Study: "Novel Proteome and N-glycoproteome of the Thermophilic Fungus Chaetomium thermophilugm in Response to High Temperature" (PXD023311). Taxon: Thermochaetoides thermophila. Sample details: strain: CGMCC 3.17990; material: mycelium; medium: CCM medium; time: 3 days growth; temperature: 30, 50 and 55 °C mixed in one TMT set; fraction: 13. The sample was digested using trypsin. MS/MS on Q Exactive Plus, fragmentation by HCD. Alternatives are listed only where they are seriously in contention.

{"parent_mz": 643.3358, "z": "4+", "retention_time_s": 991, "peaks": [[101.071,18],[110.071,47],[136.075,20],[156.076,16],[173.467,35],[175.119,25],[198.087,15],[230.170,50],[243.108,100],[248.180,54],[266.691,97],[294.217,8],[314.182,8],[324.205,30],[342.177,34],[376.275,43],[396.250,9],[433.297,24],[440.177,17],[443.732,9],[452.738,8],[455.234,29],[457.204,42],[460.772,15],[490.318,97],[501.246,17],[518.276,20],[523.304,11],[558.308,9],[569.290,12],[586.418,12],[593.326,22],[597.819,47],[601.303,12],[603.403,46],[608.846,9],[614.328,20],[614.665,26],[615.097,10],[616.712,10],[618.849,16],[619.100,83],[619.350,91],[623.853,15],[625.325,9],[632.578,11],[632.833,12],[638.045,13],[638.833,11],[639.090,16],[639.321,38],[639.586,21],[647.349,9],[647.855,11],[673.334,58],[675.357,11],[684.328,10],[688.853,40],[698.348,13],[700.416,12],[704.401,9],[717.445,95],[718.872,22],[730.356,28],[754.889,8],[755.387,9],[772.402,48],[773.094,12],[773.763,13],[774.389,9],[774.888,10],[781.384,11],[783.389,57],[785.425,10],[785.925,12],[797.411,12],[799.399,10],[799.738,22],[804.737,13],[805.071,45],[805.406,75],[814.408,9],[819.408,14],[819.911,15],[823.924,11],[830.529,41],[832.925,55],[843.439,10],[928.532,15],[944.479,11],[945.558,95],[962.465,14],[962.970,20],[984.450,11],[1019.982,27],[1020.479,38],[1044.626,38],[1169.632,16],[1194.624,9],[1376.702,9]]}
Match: (+229.16)-SSNPDRDYLVPATYDDK(+229.16)R
Confidence: 99%
Runners-up: none
Calculated monoisotopic mass: 2569.3178 Da | Explained intensity: 26% | Bonds covered: 9 of 17 | Precursor neutral mass: 2569.314 Da | Order not fixed by the main ion series: S1-N3, P4-D5, Y8-L9, P11-D15
Annotated peaks: 175.119 = y1 | 266.691 = y2++ | 324.205 = y3++ | 1194.624 = y8 | 597.819 = y8++ | 647.349 = y9++ | 785.425 = y11++ | 614.328 = y13+++ | 518.276 = b3 | 730.356 = b5 | 443.732 = b6++ | 501.246 = b7++ | 639.321 = b9++ | 1376.702 = b10 | 688.853 = b10++ | 962.465 = b15++ | 1019.982 = b16++ | 984.450 = b7-NH3 | 814.408 = b13-H2O++ | 638.833 = p-H2O++++ | 136.075 = immonium Y | 230.170 = tag ion | 614.665 = y13+++ 13C | 639.090 = p-H2O++++ 13C | 647.855 = y9++ 13C | 785.925 = y11++ 13C | 962.970 = b15++ 13C | 1020.479 = b16++ 13C